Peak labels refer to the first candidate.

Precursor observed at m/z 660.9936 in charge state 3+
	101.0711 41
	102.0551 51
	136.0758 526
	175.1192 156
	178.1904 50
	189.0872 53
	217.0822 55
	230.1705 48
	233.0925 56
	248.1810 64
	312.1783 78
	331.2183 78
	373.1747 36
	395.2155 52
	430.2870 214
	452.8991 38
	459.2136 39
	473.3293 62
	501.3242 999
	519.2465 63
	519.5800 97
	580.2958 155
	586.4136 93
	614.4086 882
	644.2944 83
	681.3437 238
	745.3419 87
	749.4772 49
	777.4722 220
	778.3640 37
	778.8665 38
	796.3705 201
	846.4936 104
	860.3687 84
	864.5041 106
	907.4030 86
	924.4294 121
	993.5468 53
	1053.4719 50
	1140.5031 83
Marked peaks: 175.1192 -> y1 +R, 312.1783 -> y2 +H, 459.2136 -> y3 +M[Oxidation], 644.2944 -> y5 +GQ, 745.3419 -> y6 +T, 373.1747 -> y6++, 860.3687 -> y7 +D, 331.2183 -> b1 +[TMT6plex]-T, 430.2870 -> b2 +V, 501.3242 -> b3 +A, 614.4086 -> b4 +I, 777.4722 -> b5 +Y, 864.5041 -> b6 +S, 993.5468 -> b7 +E, 395.2155 -> y3-CH4SO, 580.2958 -> y5-CH4SO, 681.3437 -> y6-CH4SO, 796.3705 -> y7-CH4SO, 924.4294 -> y8-CH4SO, 1053.4719 -> y9-CH4SO, 1140.5031 -> y10-CH4SO, 846.4936 -> b6-H2O, 473.3293 -> a3, 586.4136 -> a4, 749.4772 -> a5, 189.0872 -> int(SE-CO), 217.0822 -> int(SE), 101.0711 -> Q immonium, 102.0551 -> E immonium, 136.0758 -> Y immonium, 230.1705 -> cleaved tag
Best candidate: [TMT6plex]-TVAIYSEQDTGQM[Oxidation]HR
Probability: 0.99
PTMs: a TMT 6/10/11-plex tag on the N-terminus and oxidation on M13
Precursor error: +0.8 ppm
Share of listed intensity explained: 91%
Protein match: Pyruvate carboxylase, mitochondrial (PC, P11498)
Location: 63-77

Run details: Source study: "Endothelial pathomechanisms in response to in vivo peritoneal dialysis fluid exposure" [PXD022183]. The specimen is from Homo sapiens. Micro-dissected arteriolar rings lysed in urea/thiourea/CHAPS buffer, FASP tryptic digestion, TMT 10-plex labelling, pooled, high-pH reverse-phase offline fractionation, low-pH nano-LC-MS/MS with data-dependent top-15 HCD on Orbitrap. Enzymatic digestion was performed using trypsin. Instrument = Q Exactive; fragmentation = HCD.